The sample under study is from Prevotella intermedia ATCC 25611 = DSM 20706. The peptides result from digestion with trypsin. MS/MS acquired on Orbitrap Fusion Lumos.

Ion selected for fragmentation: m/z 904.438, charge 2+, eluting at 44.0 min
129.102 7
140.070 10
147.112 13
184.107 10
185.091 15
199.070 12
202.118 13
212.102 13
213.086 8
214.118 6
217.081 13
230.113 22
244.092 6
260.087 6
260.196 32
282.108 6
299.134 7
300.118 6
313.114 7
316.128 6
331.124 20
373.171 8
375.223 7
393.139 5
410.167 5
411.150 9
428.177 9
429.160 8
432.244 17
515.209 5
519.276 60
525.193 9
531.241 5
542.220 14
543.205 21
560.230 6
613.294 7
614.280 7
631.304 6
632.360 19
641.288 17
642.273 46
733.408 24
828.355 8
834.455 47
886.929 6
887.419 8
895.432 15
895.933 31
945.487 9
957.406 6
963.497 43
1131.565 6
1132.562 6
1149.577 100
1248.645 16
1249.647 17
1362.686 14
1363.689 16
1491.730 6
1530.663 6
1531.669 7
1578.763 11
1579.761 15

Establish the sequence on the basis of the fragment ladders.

The precursor's neutral mass is 1806.861 Da, given m/z 904.438 and charge 2+.

For the y series, read from the C-terminus and start from water plus a proton (19.018):
y1 147.112: +128.094 = K
y2 260.196: +113.084 = L/I
y3 375.223: +115.027 = D
y4 432.244: +57.021 = G
y5 519.276: +87.032 = S
y6 632.360: +113.084 = L/I
y7 733.408: +101.048 = T
y8 834.455: +101.047 = T
y9 963.497: +129.042 = E
y10 1149.577: +186.080 = W
y11 1248.645: +99.068 = V
y12 1362.686: +114.041 = N
y13 1491.730: +129.044 = E
y14 1578.763: +87.033 = S
Gap between the last y ion and the whole peptide (MH+): 229.11 = a mass that would fit Q + T

With a proton (1.007) as the starting point, the b ladder from the N-terminus reads:
b2 230.113: +229.106 = a mass that would fit Q + T
b? 560.230: +330.117 = a gap, not read here

Sequence with mass gaps: <gap 229.106>SENVWETTLSGDLK. Each L may be isoleucine.

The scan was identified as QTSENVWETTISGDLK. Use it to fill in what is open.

The gap of 229.106 is QT, calculated 229.106.
Calculated mass 1806.864 Da; observed 1806.861 Da.

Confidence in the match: very strong, 99%
What each peak is: y10 1149.58; y5 519.28; y8 834.46; b6-NH3 642.27; y9 963.50; y2 260.20; precursor-H2O²⁺ 13C 895.93; y7 733.41; b2 230.11; b5-NH3 543.21; int(SEN) 331.12; y6 632.36; b6-H2O 641.29; y11 13C 1249.65; y4 432.24; y11 1248.65; y12 13C 1363.69; y14 13C 1579.76; precursor-H2O²⁺ 895.43; b5-H2O 542.22; y12 1362.69; int(SE) 217.08; b2-H2O 212.10; y1 147.11; a2 202.12; int(SE-H2O) 199.07; y14 1578.76; b4-H2O 428.18; y9-H2O 945.49; b4-NH3 429.16; b7-NH3 828.36; b2-NH3 213.09; int(ISGD) 373.17; b14-H2O 13C 1531.67; y1-H2O 129.10; int(SEN-H2O) 313.11; y3 375.22; b3-H2O 299.13; int(WE) 316.13; int(EN) 244.09; int(NV) 214.12; b3-NH3 300.12; y13 1491.73; int(SGD) 260.09; b5 560.23; y10-H2O 13C 1132.56; b14-H2O 1530.66; y10-H2O 1131.57